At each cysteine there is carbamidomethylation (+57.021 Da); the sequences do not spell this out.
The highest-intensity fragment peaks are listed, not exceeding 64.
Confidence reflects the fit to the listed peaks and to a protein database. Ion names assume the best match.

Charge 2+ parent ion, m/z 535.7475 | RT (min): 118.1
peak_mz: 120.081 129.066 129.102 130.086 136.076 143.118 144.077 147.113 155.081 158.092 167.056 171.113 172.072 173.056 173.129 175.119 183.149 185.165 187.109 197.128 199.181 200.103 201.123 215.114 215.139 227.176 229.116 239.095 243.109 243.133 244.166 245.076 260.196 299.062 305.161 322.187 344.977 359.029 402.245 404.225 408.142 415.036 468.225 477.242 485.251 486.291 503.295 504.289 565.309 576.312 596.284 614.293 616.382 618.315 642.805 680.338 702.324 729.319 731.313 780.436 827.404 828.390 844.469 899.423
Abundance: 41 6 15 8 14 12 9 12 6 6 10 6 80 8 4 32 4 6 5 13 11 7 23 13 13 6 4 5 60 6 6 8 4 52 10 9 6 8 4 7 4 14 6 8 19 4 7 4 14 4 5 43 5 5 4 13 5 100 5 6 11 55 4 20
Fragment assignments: 175.12 is y1 +R, 322.19 is y2 +F, 485.25 is y3 +Y, 614.29 is y4 +E, 729.32 is y5 +D, 828.39 is y6 +V, 899.42 is y7 +A, 172.07 is b2 +[Carbamyl]-GA, 243.11 is b3 +A, 158.09 is y1-17, 305.16 is y2-17, 468.23 is y3-17, 596.28 is y4-18, 144.08 is a2, 215.11 is a3, 143.12 is AV-28 internal, 171.11 is AV internal, 245.08 is DE internal, 408.14 is DEY internal, 120.08 is imm F, 136.08 is imm Y
Top hit: [Carbamyl]-GAAVDEYFR - 99%
Modifications: carbamylation on the N-terminus | Monoisotopic mass: 1069.4829 Da | Share of listed intensity explained: 60% | Cleavages seen: 7 of 8 | Source protein: Histone-arginine methyltransferase CARM1 (CARM1, Q86X55) | Location: 328-336 | Species: Homo sapiens

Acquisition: The sample was taken from Homo sapiens. Conditions of this sample: run type: fraction series; strain: HEK293; material: cells; dose: 250 µg peptide; fraction: 01. Cleaved with trypsin. Frag. method: HCD.